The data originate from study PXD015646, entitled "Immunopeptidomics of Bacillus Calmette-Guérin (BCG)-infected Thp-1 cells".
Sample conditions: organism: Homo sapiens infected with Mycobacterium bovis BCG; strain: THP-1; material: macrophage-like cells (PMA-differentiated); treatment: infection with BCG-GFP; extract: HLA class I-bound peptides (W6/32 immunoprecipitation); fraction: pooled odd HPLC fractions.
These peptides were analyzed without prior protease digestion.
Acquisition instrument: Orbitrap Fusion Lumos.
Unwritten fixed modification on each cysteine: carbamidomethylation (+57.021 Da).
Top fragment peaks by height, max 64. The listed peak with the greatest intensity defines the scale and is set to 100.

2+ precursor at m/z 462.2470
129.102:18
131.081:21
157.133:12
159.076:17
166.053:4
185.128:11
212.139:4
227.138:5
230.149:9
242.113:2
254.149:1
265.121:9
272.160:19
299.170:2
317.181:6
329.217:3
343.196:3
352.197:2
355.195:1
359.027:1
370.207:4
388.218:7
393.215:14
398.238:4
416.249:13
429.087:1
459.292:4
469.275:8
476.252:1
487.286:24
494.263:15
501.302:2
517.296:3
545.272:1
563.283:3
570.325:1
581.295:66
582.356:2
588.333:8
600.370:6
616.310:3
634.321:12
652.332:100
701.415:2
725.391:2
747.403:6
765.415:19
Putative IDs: {"SAIASTKVM(ox)": "99%"}
Chemical formula: C38H70N10O14S
Error: +0.1 ppm
Backbone bonds with an ion: 7 of 8
Protein: Armadillo repeat-containing protein 1 (ARMC1, Q9NVT9)
Residues: 198-206
Precursor neutral mass: 922.479 Da
Order not shown by the fragments: S1-A2
Labelled peaks: 131.081: a2, 157.133: internal AI-CO, 159.076: b2, 166.053: y1, 185.128: internal AI, 212.139: internal TK-H2O, 230.149: internal TK, 254.149: b3-H2O, 265.121: y2, 272.160: b3, 299.170: internal STK-H2O, 317.181: internal STK, 329.217: y3-CH4SO, 343.196: b4, 388.218: internal ASTK, 393.215: y3, 416.249: internal STKV, 476.252: y4-H2O, 494.263: y4, 517.296: y5-CH4SO, 563.283: y5-H2O, 581.295: y5, 588.333: y6-CH4SO, 634.321: y6-H2O, 652.332: y6, 701.415: y7-CH4SO, 747.403: y7-H2O, 765.415: y7